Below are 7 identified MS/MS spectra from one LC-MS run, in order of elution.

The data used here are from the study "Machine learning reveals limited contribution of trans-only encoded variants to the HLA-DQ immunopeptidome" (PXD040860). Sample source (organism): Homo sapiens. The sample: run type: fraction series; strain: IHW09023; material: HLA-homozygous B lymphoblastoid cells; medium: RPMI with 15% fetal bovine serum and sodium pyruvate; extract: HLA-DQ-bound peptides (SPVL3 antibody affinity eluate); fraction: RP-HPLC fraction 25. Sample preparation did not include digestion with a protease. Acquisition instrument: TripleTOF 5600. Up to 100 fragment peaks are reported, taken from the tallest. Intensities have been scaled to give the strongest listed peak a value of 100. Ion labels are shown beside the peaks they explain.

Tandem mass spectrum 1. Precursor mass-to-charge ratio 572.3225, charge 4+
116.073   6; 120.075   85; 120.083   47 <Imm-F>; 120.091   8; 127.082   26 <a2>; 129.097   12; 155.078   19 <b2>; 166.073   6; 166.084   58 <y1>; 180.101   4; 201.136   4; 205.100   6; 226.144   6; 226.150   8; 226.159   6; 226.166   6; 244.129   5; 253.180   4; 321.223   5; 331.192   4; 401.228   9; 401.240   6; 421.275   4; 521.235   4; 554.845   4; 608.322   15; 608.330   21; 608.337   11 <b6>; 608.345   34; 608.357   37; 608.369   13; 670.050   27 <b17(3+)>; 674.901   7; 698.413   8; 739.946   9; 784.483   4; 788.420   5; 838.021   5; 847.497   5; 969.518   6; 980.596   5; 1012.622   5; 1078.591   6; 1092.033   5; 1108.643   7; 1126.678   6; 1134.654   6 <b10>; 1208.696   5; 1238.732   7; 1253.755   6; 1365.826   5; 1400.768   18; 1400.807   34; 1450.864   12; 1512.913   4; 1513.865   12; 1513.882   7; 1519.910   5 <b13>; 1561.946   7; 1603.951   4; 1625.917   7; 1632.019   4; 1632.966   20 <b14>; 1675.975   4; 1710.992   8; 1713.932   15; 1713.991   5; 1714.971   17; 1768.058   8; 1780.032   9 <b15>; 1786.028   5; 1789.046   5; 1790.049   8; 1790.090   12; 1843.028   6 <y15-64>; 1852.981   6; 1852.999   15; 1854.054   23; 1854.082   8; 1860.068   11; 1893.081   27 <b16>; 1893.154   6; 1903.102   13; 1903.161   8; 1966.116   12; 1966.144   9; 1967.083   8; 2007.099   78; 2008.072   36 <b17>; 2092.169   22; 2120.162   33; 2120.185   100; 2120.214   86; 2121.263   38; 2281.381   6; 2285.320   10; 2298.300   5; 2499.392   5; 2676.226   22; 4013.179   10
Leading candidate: GPPKLDIRKEEKQIM[Oxidation]IDIF (prob. 99%)
Mass error: +6.8 ppm | Order not fixed by the main ion series: G1-P2, P3-D6, I7-E10, E11-Q13

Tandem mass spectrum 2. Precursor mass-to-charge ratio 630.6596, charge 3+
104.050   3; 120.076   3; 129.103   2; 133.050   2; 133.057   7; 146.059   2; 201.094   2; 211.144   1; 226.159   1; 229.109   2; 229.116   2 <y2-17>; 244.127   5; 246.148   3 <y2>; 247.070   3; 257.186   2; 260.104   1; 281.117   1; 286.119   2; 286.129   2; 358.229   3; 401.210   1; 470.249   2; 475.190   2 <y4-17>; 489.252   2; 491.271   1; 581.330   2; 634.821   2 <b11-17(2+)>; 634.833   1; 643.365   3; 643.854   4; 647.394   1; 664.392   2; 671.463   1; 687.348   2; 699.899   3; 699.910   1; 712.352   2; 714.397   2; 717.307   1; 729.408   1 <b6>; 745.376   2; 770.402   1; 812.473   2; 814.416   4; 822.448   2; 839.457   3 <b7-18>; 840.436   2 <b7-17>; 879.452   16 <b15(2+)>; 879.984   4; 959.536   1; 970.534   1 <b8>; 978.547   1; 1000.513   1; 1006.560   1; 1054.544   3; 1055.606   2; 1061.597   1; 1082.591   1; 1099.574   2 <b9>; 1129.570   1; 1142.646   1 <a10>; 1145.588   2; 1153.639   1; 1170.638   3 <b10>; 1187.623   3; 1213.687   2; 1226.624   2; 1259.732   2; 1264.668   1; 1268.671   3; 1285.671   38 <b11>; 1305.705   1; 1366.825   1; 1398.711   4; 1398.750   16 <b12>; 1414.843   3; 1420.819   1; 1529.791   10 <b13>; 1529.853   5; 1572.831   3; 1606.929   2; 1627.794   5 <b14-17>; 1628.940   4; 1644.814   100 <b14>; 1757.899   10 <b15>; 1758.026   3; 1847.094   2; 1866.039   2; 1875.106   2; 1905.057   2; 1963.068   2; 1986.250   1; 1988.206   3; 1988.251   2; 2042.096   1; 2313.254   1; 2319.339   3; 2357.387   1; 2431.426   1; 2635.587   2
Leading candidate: RESSIRQLEADIMDIN (prob. 99%)
Mass error: +13.6 ppm | Order not fixed by the main ion series: R1-R6, Q7-L8

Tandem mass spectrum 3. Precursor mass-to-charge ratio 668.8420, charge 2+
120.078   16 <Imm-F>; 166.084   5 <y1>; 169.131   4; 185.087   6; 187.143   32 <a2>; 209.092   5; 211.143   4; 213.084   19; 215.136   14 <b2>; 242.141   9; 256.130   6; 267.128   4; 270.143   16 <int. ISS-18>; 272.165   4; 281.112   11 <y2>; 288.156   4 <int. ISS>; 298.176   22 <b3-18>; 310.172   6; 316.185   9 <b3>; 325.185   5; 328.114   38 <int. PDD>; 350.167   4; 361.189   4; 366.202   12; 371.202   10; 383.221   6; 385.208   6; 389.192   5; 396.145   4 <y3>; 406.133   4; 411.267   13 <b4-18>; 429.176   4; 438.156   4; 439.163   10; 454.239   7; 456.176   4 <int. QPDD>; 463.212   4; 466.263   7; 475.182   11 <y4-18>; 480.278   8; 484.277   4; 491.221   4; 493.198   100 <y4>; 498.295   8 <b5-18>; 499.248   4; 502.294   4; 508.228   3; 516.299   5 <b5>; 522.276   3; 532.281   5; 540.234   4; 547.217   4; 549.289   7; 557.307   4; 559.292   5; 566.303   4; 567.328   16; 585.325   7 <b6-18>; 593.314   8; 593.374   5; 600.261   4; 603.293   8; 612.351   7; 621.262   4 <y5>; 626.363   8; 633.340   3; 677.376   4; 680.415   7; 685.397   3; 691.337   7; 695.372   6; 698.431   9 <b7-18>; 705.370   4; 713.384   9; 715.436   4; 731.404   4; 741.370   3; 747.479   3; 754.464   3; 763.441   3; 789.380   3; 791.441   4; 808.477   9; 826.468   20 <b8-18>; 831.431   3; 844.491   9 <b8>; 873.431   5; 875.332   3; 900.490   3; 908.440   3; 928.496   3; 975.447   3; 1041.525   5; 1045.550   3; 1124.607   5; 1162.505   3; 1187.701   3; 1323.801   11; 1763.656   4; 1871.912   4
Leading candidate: TLTISSLQPDDF (prob. 99%)
Mass error: +10.2 ppm | Order not fixed by the main ion series: T1-L2, I4-S5, S6-L7

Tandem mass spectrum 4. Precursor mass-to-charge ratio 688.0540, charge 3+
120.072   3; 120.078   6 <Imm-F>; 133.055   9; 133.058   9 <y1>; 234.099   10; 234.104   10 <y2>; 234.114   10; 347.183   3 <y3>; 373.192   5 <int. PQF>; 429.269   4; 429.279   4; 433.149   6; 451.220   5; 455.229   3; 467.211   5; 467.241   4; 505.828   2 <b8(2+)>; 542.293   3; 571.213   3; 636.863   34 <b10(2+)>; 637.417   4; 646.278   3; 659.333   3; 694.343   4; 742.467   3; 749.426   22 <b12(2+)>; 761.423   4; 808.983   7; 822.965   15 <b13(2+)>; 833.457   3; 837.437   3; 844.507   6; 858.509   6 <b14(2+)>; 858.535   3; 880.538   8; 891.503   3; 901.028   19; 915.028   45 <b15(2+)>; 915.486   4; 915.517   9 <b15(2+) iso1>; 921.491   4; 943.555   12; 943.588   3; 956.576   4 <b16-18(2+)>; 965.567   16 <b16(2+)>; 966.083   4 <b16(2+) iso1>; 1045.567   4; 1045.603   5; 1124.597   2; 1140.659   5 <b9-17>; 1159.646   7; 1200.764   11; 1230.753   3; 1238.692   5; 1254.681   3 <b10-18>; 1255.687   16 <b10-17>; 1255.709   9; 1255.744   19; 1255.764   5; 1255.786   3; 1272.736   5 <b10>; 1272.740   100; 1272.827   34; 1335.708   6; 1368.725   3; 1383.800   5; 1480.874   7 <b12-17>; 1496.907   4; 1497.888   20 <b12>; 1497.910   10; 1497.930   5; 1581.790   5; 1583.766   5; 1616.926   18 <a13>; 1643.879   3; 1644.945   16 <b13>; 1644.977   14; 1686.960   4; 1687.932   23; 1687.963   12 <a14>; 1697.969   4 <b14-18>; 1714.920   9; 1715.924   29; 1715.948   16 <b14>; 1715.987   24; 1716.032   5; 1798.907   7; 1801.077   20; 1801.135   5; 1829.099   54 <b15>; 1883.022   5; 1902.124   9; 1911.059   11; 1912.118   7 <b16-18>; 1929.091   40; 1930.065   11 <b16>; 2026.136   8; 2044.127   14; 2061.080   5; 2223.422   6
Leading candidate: LPVLRQFRFDPQFALTN (prob. 90%)
Mass error: +11.7 ppm | Order not fixed by the main ion series: L1-R8, F9-D10, P11-Q12

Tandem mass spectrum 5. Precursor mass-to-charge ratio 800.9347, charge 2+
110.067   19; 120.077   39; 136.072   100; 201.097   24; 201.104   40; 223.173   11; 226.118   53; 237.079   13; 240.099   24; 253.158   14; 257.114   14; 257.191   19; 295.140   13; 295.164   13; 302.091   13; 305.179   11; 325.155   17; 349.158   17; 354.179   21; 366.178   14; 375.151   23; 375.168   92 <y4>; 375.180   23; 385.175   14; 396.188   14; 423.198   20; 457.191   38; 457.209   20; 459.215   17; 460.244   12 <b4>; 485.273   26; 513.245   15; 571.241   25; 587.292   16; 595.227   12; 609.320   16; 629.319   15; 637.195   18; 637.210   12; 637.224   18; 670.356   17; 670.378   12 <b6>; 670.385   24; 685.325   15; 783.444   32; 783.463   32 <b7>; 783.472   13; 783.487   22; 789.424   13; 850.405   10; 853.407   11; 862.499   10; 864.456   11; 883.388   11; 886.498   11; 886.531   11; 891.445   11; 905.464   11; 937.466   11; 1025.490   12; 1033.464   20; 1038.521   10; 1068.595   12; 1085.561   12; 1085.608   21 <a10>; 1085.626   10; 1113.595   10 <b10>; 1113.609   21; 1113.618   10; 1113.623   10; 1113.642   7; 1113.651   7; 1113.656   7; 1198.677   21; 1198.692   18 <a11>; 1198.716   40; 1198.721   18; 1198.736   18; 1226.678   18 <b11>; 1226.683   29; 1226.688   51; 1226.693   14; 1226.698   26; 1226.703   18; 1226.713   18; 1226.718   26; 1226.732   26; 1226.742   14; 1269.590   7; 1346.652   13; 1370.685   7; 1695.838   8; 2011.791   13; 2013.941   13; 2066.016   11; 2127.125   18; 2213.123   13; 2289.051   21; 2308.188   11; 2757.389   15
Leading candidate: RMATPLLMQALPMGA (prob. 90%)
Mass error: +15.6 ppm | Order not fixed by the main ion series: R1-T4, P5-L6, M8-A10, P12-A15

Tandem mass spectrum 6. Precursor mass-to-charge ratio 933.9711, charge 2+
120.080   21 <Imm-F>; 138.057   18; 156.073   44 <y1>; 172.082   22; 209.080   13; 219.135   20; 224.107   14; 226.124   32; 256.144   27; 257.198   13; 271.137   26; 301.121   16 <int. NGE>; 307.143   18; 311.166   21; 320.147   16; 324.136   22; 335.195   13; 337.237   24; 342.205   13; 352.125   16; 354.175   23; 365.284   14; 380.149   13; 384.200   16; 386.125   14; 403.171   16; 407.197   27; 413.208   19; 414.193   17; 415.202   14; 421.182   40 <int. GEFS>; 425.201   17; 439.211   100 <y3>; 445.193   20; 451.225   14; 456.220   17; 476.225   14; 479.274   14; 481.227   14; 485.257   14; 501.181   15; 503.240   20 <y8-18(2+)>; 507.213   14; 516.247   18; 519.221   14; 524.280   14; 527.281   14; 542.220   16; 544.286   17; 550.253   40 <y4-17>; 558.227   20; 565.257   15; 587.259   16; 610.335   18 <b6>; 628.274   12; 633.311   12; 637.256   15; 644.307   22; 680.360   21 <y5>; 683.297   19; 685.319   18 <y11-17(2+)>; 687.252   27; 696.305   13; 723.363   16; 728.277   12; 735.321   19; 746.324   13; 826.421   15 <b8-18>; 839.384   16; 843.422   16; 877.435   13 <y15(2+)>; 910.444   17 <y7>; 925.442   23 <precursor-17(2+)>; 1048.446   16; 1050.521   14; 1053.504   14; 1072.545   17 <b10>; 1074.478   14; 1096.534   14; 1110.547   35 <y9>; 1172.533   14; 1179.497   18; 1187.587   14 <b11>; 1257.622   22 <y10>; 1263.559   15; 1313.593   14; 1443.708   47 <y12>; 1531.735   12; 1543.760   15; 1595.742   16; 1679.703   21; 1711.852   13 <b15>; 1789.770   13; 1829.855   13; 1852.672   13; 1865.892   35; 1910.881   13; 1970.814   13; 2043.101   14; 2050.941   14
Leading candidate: LPVNGEFSLDDLQPWH (prob. 99%)
Mass error: +17.6 ppm | Order not fixed by the main ion series: P2-N4, G5-E6, S8-L9, L12-Q13, P14-W15

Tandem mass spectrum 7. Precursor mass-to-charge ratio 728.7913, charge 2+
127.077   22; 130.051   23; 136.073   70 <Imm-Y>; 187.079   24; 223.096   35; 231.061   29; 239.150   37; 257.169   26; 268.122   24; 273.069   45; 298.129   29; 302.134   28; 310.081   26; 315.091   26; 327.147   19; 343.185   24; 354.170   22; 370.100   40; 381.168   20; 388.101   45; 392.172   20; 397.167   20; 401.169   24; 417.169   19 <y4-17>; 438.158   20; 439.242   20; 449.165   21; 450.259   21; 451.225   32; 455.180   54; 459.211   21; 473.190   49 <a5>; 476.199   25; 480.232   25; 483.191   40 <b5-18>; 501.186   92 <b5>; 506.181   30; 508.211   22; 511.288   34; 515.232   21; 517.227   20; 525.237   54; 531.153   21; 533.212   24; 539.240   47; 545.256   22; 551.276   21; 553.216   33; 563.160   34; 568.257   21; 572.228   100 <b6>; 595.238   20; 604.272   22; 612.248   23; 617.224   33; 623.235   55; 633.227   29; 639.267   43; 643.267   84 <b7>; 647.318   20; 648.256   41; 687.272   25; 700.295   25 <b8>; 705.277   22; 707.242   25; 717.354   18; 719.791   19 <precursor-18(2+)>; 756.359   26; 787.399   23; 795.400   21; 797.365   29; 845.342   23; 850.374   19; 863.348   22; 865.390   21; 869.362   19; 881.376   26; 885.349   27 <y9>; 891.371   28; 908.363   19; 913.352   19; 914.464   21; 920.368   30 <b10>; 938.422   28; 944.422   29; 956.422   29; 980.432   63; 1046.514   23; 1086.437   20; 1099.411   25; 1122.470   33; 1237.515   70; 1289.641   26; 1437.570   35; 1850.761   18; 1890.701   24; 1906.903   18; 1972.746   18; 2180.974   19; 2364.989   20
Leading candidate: EDQGAAAGGYCGSRD (prob. 90%)
Mass error: -0.3 ppm | Order not fixed by the main ion series: E1-A5, G9-Y10, C11-D15